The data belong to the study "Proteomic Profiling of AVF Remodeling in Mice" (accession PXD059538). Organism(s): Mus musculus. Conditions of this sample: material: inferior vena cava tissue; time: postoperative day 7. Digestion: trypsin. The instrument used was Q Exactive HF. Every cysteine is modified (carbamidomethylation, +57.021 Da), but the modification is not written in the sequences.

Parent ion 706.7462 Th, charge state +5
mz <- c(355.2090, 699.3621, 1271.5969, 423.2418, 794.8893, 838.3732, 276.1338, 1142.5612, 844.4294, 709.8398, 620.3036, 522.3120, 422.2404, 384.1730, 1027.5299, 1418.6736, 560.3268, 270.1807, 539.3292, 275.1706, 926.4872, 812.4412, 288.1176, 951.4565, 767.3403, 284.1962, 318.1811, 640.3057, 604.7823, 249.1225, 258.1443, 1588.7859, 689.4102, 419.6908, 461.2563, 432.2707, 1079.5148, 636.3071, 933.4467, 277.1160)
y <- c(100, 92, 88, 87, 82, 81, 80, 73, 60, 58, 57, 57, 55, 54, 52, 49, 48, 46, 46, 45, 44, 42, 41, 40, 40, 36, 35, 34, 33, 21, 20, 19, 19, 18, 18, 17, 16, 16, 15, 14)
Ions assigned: 355.2090 = y3 | 539.3292 = y5 | 699.3621 = y6 | 812.4412 = y7 | 926.4872 = y8 | 1027.5299 = y9 | 1142.5612 = y10 | 1271.5969 = y11 | 636.3071 = y11^2 | 1418.6736 = y12 | 709.8398 = y12^2 | 1588.7859 = y14 | 794.8893 = y14^2 | 844.4294 = y15^2 | 276.1338 = b2 | 620.3036 = b6 | 767.3403 = b7 | 838.3732 = b8 | 951.4565 = b9 | 1079.5148 = b10 | 522.3120 = y5-NH3 | 933.4467 = b9-H2O | 249.1225 = internal FE-CO | 258.1443 = internal SAV | 270.1807 = internal LVG | 277.1160 = internal FE | 288.1176 = internal EAS | 318.1811 = internal GLF
First choice: FQSSAVM[Oxidation]ALQEASEAYLVGLFEDTNLCAIHAK
Confidence: 99%
PTMs: oxidation on M7; Theoretical neutral mass: 3528.6905 Da; Error: +1.2 ppm; Share of listed intensity explained: 75%; Bonds covered: 17 of 31; Order taken from the database: F1-Q2, S3-V6, E11-L17, G19-L20, A28-I29, H30-K32